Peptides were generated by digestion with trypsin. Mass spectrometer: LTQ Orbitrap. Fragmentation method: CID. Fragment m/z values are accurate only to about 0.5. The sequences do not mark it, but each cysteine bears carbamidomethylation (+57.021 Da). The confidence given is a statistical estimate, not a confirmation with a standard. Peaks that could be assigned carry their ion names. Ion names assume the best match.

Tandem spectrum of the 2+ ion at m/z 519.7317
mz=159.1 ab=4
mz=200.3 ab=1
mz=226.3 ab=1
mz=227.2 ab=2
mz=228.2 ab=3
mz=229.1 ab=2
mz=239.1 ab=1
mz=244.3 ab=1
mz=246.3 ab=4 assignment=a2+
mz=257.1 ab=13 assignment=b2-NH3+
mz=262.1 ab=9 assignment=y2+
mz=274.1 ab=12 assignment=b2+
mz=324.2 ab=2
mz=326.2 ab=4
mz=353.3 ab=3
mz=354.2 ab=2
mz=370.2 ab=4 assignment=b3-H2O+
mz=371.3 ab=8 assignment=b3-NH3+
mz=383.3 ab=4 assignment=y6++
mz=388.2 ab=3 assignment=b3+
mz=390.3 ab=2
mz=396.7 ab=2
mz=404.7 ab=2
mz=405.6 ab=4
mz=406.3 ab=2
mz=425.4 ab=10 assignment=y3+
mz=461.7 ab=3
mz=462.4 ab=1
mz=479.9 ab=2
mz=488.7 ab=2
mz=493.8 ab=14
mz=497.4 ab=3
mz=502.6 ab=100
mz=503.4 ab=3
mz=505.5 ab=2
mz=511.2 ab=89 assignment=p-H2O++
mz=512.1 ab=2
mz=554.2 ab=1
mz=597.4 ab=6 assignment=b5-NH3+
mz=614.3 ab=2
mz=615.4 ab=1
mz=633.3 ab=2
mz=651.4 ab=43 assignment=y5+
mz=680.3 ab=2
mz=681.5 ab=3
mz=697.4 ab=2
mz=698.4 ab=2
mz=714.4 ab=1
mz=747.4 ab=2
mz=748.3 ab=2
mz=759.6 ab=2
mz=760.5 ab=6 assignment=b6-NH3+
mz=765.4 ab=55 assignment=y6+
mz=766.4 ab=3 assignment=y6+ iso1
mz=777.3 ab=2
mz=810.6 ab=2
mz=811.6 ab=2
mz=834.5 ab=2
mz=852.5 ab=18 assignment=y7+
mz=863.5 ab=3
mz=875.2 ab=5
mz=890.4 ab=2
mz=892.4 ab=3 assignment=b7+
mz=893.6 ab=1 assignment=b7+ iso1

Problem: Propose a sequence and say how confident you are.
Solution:
  WSNPEYDK (99%)

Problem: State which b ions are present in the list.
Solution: b2, b3 and b7.

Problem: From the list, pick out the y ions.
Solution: y2, y3, y5, y6 and y7.